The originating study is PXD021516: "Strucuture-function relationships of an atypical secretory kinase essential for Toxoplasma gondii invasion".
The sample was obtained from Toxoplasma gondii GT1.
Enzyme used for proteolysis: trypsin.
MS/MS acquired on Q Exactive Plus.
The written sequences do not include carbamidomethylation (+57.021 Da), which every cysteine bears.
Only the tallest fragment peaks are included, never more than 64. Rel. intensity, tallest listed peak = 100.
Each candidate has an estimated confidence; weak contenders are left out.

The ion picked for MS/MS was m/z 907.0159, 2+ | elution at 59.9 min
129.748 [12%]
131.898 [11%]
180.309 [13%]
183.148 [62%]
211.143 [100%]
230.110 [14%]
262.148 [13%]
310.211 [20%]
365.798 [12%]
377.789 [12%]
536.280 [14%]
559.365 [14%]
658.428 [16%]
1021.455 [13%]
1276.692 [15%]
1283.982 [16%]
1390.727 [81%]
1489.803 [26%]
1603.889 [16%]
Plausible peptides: {"LPIVNDNFELVALISR": 0.90}
Chemical formula: C83H137N21O24; Theoretical neutral mass: 1812.0145 Da; Error: +1.5 ppm; Explained intensity: 72%; Bonds covered: 7 of 15; From protein: Inosine-5'-monophosphate dehydrogenase (Q4VRV8); Taxon: Toxoplasma gondii
Labelled peaks:
129.748 [12%] = ?
131.898 [11%] = ?
180.309 [13%] = ?
183.148 [62%] = a2
211.143 [100%] = b2
230.110 [14%] = ?
262.148 [13%] = y2
310.211 [20%] = internal-PIV
365.798 [12%] = ?
377.789 [12%] = ?
536.280 [14%] = ?
559.365 [14%] = y5
658.428 [16%] = y6
1021.455 [13%] = ?
1276.692 [15%] = y11
1283.982 [16%] = ?
1390.727 [81%] = y12
1489.803 [26%] = y13
1603.889 [16%] = ?